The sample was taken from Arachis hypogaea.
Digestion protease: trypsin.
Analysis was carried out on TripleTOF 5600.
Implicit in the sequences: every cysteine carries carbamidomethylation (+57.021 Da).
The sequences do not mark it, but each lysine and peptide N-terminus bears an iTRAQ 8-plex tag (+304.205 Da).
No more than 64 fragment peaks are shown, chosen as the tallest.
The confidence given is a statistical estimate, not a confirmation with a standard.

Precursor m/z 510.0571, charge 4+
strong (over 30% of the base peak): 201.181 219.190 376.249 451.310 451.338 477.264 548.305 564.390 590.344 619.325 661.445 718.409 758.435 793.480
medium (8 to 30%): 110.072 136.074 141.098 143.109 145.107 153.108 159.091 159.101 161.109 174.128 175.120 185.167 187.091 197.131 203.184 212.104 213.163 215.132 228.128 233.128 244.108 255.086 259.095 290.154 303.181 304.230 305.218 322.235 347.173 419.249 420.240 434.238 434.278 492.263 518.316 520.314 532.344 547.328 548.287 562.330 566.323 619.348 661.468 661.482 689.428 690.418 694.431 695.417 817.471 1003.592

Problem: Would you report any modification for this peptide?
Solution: No, none.

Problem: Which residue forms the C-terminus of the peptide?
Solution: K = lysine.

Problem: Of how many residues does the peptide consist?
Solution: The peptide has 13 residues.

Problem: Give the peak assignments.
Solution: [(451.310, "y1"), (694.431, "y3"), (793.480, "y4"), (548.305, "b2"), (619.325, "b3"), (718.409, "b4"), (817.471, "b5"), (159.091, "Imm-W")]

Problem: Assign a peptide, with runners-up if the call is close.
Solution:
1. ENAVVINSIVGWK: 90%

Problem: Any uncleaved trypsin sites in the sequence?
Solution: It has none.

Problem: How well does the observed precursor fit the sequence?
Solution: +5.5 ppm, based on a calculated m/z of 510.0543.